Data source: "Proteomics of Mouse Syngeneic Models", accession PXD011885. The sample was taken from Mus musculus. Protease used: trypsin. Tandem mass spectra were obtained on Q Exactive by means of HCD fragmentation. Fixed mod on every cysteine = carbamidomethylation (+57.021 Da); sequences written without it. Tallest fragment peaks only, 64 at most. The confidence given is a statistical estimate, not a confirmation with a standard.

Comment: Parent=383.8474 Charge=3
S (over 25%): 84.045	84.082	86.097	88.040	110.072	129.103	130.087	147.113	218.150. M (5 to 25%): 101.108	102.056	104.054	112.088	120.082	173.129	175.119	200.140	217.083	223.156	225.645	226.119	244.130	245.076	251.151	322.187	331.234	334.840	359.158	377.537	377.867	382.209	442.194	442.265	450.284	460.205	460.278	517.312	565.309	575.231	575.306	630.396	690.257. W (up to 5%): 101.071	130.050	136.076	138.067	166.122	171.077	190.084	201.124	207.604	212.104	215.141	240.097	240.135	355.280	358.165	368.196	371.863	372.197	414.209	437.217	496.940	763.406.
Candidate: KDDTDDEIAK (very high)
Theoretical neutral mass: 1148.5197 Da
Mass error: +0.6 ppm
Intensity explained: 66%
Bonds covered: 8 of 9
Source protein: Calnexin (Canx, P35564)
Species: Mus musculus
Neutral mass: 1148.520 Da
Order not shown by the fragments: K1-D2
Ion assignments:
ion	m/z
imm(K-NH3)	84.082
y1-H2O	129.103
imm(D)	88.040
y2	218.150
y1	147.113
imm(L/I)	86.097
y1-NH3	130.087
imm(E-H2O)	84.045
imm(E)	102.056
y3	331.234
b4-H2O	442.194
b5	575.231
y4	460.278
b2	244.130
a1	101.108
y5	575.306
y4-H2O	442.265
b3	359.158
b6	690.257
b4	460.205
y2-H2O	200.140
b2-H2O	226.119
y2-NH3	201.124
y3++	166.122
b3-H2O++	171.077